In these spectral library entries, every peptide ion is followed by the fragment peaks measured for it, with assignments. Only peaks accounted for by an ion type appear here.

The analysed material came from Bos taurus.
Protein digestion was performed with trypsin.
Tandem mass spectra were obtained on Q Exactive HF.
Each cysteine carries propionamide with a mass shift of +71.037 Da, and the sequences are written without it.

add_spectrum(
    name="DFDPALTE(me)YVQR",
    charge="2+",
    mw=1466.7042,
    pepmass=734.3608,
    peak_list=[(120.081, 14, "imm F"), (136.076, 5, "imm Y"), (141.102, 23, "internal PA-28"), (169.097, 59, "internal PA"), (175.119, 19, "y1"), (185.092, 7, "internal DP-28"), (187.145, 4, "internal LT-28"), (213.087, 11, "internal DP"), (215.140, 4, "internal LT"), (235.108, 94, "a2"), (263.102, 36, "b2"), (282.181, 21, "internal PAL"), (284.124, 26, "internal DPA"), (303.178, 12, "y2"), (378.129, 22, "b3"), (397.208, 9, "internal DPAL"), (402.245, 11, "y3"), (475.181, 6, "b4"), (536.792, 9, "y9-18(2+)"), (545.797, 27, "y9(2+)"), (546.217, 5, "b5"), (565.309, 27, "y4"), (659.301, 7, "b6"), (708.366, 34, "y5"), (809.415, 100, "y6"), (922.497, 55, "y7"), (993.538, 28, "y8"), (1090.591, 63, "y9")]
)
Match confidence: strong, 90%

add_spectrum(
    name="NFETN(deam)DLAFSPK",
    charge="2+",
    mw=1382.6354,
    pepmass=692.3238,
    peak_list=[(102.055, 21, "imm E"), (120.081, 85, "imm F"), (129.102, 40, "y1-18"), (147.112, 26, "y1"), (234.123, 100, "a2"), (244.165, 39, "y2"), (262.117, 54, "b2"), (331.197, 28, "y3"), (391.160, 16, "b3"), (478.265, 15, "y4"), (892.438, 21, "y8"), (993.483, 57, "y9"), (1122.527, 38, "y10")]
)
Match confidence: strong, 95%